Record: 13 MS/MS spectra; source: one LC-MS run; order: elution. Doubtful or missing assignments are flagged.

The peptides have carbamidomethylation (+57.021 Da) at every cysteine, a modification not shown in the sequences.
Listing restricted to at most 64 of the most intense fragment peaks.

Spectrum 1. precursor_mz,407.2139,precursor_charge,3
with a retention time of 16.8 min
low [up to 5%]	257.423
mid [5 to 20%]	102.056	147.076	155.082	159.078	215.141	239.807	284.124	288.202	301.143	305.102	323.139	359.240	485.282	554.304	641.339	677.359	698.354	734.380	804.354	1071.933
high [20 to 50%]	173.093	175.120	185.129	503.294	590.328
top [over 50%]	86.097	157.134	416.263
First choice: ALEATGSSSGAIR [99%]
Elemental formula: C49H86N16O20 | Precursor mass error: -0.5 ppm | Species: Sordaria macrospora | Order not shown by the fragments: A1-L2, E3-T5
Matched peaks: 86.097 [L/I immonium]; 102.056 [E immonium]; 155.082 [int. AT-H2O]; 157.134 [a2]; 159.078 [int. TG]; 173.093 [int. AT]; 175.120 [y1]; 185.129 [b2]; 288.202 [y2]; 359.240 [y3]; 416.263 [y4]; 485.282 [y5-H2O]; 503.294 [y5]; 590.328 [y6]; 677.359 [y7]; 734.380 [y8]

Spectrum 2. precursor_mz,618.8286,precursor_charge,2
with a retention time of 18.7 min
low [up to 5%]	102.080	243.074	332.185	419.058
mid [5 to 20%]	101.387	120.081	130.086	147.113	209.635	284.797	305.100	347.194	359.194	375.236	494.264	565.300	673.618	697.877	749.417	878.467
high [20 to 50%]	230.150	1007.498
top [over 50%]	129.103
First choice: TKEEAIAFAEK [99%]
Elemental formula: C55H89N13O19 | Precursor mass error: +2.3 ppm | Species: Sordaria macrospora | Order not shown by the fragments: T1-K2, A5-I6, A9-E10
Matched peaks: 120.081 [F immonium]; 129.103 [y1-H2O]; 130.086 [y1-NH3]; 147.113 [y1]; 230.150 [b2]; 347.194 [y3]; 359.194 [b3]; 494.264 [y4]; 565.300 [y5]; 749.417 [y7]; 878.467 [y8]; 1007.498 [y9]

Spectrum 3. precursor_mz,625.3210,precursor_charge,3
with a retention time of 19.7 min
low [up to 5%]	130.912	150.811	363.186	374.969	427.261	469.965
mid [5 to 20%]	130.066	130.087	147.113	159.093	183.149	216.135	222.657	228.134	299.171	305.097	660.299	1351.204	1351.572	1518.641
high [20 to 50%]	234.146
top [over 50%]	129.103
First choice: KVQALEQERDQWESK [90%]
Elemental formula: C80H128N24O28 | Precursor mass error: +4.4 ppm | Species: Sordaria macrospora | Order not shown by the fragments: K1-A4, L5-W12
Matched peaks: 129.103 [y1-H2O]; 130.087 [y1-NH3]; 147.113 [y1]; 159.093 [W immonium]; 216.135 [y2-H2O]; 234.146 [y2]; 299.171 [int. VQA]; 363.186 [y3]; 427.261 [b4]; 660.299 [y5-NH3]

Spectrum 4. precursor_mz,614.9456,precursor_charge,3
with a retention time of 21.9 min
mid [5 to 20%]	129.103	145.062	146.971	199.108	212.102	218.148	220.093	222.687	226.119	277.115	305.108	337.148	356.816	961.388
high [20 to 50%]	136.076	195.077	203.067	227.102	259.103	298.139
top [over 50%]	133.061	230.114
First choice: TQYGYDENKAPEAVGSN [90%]
Elemental formula: C78H115N21O31 | Precursor mass error: +4.4 ppm | Species: Sordaria macrospora | Order not shown by the fragments: T1-Q2, Y3-V14
Matched peaks: 133.061 [y1]; 136.076 [Y immonium]; 145.062 [int. GS]; 199.108 [int. PE-CO]; 203.067 [y2-NH3]; 212.102 [b2-H2O]; 220.093 [y2]; 227.102 [int. PE]; 230.114 [b2]; 259.103 [y3-H2O]; 277.115 [y3]; 298.139 [int. APE]

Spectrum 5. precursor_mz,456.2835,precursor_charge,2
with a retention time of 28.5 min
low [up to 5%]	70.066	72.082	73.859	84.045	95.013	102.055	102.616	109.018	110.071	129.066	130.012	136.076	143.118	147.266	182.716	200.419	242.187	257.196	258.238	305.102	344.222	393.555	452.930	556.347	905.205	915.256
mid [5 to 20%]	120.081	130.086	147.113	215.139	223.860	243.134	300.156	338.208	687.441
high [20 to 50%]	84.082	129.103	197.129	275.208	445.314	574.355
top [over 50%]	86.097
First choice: [Gln->pyro-Glu]-QILEGIKK [99%]
Elemental formula: C42H74N10O12 | Precursor mass error: +4.0 ppm | Species: Sordaria macrospora | Order not shown by the fragments: Q1-I2, G5-I6
Matched peaks: 84.045 [a1]; 84.082 [K-NH3 immonium]; 86.097 [L/I immonium]; 102.055 [E immonium]; 129.103 [y1-H2O]; 130.086 [y1-NH3]; 147.113 [y1]; 197.129 [a2]; 215.139 [int. LE-CO]; 242.187 [int. IK]; 243.134 [int. LE]; 257.196 [y2-H2O]; 275.208 [y2]; 300.156 [int. LEG]; 338.208 [b3]; 344.222 [y6^2]; 445.314 [y4]; 556.347 [y5-H2O]; 574.355 [y5]; 687.441 [y6]

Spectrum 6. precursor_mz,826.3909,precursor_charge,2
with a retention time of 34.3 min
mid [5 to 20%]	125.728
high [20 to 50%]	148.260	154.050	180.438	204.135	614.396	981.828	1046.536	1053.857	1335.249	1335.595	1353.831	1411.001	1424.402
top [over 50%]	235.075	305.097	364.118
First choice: SM[Oxidation]ELESESEPISLGK [90%]
Elemental formula: C68H114N16O29S | Precursor mass error: +0.9 ppm | Species: Sordaria macrospora | Order not shown by the fragments: S1-M2, L4-E5, S6-E9, P10-L13, G14-K15
Matched peaks: 204.135 [y2]; 235.075 [b2]; 364.118 [b3]; 614.396 [y6]; 1046.536 [y10]

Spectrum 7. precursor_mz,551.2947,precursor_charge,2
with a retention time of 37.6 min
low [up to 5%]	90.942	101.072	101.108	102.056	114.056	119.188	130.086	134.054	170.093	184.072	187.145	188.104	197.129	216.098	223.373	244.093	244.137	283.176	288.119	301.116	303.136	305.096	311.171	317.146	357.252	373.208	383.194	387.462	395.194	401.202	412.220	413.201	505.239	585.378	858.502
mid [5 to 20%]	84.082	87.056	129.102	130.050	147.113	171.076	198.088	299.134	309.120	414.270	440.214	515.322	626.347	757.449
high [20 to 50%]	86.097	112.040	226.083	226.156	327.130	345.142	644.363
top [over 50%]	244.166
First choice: ENTIEAVPTK [40%] or ETNIEAVPTK [35%] or another sequence or form [25%]
Matched peaks under the best match: 84.082 [K-NH3 immonium]; 86.097 [L/I immonium]; 87.056 [N immonium]; 101.108 [K immonium]; 102.056 [a1]; 129.102 [y1-H2O]; 130.086 [y1-NH3]; 147.113 [y1]; 197.129 [int. VP]; 216.098 [a2]; 226.083 [b2-H2O]; 244.093 [b2]; 317.146 [a3]; 327.130 [b3-H2O]; 345.142 [b3]; 440.214 [b4-H2O]; 515.322 [y5]; 626.347 [y6-H2O]; 644.363 [y6]; 757.449 [y7]; 858.502 [y8]

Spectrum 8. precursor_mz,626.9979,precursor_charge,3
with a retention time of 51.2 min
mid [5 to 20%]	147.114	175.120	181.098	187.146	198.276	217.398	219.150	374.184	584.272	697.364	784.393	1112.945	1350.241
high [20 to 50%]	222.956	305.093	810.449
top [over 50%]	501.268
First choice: FVEAHLIPTSPWPAGEK [90%]
Elemental formula: C89H131N21O24 | Precursor mass error: +2.3 ppm | Species: Sordaria macrospora | Order not shown by the fragments: F1-H5, P8-S10, P11-W12, P13-E16
Matched peaks: 147.114 [y1]; 219.150 [a2]; 501.268 [y5]; 584.272 [b5]; 697.364 [b6]; 784.393 [y7]; 810.449 [b7]

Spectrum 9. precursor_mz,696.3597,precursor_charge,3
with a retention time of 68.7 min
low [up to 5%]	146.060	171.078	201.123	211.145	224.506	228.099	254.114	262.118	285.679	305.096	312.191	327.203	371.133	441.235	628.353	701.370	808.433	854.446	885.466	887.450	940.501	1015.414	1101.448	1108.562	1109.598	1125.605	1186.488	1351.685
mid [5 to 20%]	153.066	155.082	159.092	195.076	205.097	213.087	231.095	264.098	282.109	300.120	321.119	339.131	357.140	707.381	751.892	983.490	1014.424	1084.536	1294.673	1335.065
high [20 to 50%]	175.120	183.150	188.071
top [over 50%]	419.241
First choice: [Acetyl]-STSGPITEFPAPGLRDPFR [90%]
Elemental formula: C94H143N25O29 | Precursor mass error: +4.3 ppm | Species: Sordaria macrospora | Order not shown by the fragments: S1-T2, G4-P5, E8-F9, P10-D16, P17-F18
Matched peaks: 175.120 [y1]; 213.087 [b2-H2O]; 231.095 [b2]; 300.120 [b3-H2O]; 312.191 [int. PIT]; 357.140 [b4-H2O]; 419.241 [y3]; 441.235 [int. PITE]; 701.370 [y12^2]; 751.892 [y13^2]; 808.433 [y14^2]; 885.466 [y16^2]; 940.501 [y8-NH3]; 1125.605 [y10]

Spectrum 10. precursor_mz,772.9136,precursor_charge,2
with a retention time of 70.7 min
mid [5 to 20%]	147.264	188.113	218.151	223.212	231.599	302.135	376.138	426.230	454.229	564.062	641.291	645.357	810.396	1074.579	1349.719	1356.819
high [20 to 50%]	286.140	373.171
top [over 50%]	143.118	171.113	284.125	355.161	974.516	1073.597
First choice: AVDSVVDTIENALAK [99%]
Elemental formula: C66H113N17O25 | Precursor mass error: +2.1 ppm | Species: Sordaria macrospora | Order not shown by the fragments: A1-V2, D7-I9, E10-L13, A14-K15
Matched peaks: 143.118 [a2]; 171.113 [b2]; 218.151 [y2]; 284.125 [int. VDS-H2O]; 286.140 [b3]; 302.135 [int. VDS]; 355.161 [b4-H2O]; 373.171 [b4]; 454.229 [b5-H2O]; 645.357 [y6]; 974.516 [y9]; 1073.597 [y10]

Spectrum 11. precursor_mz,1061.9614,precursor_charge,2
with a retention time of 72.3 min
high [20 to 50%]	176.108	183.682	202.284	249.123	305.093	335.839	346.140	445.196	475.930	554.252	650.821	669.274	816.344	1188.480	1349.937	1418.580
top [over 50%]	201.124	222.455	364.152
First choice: FTDIDLTEGEWFDYDEK [90%]
Elemental formula: C97H131N19O35 | Precursor mass error: +1.3 ppm | Species: Sordaria macrospora | Order not shown by the fragments: F1-T2, I4-L6, T7-E8, G9-W11, Y14-K17
Matched peaks: 249.123 [b2]; 346.140 [b3-H2O]; 364.152 [b3]; 445.196 [int. TDID]; 554.252 [y4]; 669.274 [y5]; 816.344 [y6]; 1188.480 [y9]; 1418.580 [y11]

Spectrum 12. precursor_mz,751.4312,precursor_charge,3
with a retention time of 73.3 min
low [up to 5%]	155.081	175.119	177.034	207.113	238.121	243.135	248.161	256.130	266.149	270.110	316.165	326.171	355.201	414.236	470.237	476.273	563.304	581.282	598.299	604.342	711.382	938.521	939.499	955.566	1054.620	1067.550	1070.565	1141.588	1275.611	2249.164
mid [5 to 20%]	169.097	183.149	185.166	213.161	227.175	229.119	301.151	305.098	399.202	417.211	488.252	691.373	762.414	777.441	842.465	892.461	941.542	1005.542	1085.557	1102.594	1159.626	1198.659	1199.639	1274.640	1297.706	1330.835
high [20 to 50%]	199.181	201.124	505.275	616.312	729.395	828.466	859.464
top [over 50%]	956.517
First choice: LIPAFTAQIVIEPPASVGTTAR [99%]
Elemental formula: C103H170N26O30 | Precursor mass error: +6.3 ppm | Species: Sordaria macrospora | Order not shown by the fragments: P3-Q8, G18-A21
Matched peaks: 169.097 [int. PA]; 175.119 [y1]; 185.166 [int. IV-CO]; 199.181 [a2]; 213.161 [int. IV]; 227.175 [b2]; 238.121 [int. PAS-H2O]; 243.135 [int. IE]; 256.130 [int. PAS]; 266.149 [int. PPA]; 301.151 [int. TAQ]; 316.165 [int. PAF]; 355.201 [int. PASV]; 414.236 [int. TAQI]; 417.211 [int. PAFT]; 488.252 [y5-NH3]; 505.275 [y5]; 604.342 [y6]; 616.312 [int. PAFTAQ]; 691.373 [y7]; 762.414 [y8]; 842.465 [b8]; 859.464 [y9]; 938.521 [b9-NH3]; 939.499 [y10-NH3]; 955.566 [b9]; 956.517 [y10]; 1054.620 [b10]; 1067.550 [y11-H2O]; 1085.557 [y11]; 1198.659 [y12]; 1297.706 [y13]

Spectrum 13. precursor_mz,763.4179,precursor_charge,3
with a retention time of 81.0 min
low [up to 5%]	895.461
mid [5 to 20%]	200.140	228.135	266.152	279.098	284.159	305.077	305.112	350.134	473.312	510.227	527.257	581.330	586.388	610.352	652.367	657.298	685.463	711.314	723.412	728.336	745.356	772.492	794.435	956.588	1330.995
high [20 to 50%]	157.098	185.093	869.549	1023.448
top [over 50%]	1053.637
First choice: NLNNAFAYDLVPSPSVLAAALK [99%]
Elemental formula: C105H166N26O31 | Precursor mass error: +4.6 ppm | Species: Sordaria macrospora | Order not shown by the fragments: N1-L2, N3-A5, F6-A7, Y8-D9, L10-V11, A18-K22
Matched peaks: 157.098 [int. PS-CO]; 185.093 [int. PS]; 200.140 [a2]; 228.135 [b2]; 266.152 [int. VPS-H2O]; 279.098 [int. YD]; 284.159 [int. VPS]; 350.134 [int. AYD]; 473.312 [y5]; 510.227 [b5-NH3]; 527.257 [b5]; 581.330 [int. PSPSVL]; 586.388 [y6]; 657.298 [b6-NH3]; 685.463 [y7]; 728.336 [b7-NH3]; 745.356 [b7]; 772.492 [y8]; 869.549 [y9]; 956.588 [y10]; 1023.448 [b9]; 1053.637 [y11]

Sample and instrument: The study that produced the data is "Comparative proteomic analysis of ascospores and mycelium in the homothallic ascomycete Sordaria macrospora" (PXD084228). Species of origin: Sordaria macrospora. The study compares the proteomes of wild-type Sordaria macrospora sexual spores (ascospores) and vegetative mycelium to understand spore stress resistance. Three biological replicates per stage were analysed by label-free quantitative LC-MS after gel fractionation of each sample. The sample: genotype: wild type; medium: SWG medium. Digestion was done with trypsin. The mass spectrometer used was Q Exactive HF, with HCD as the fragmentation method.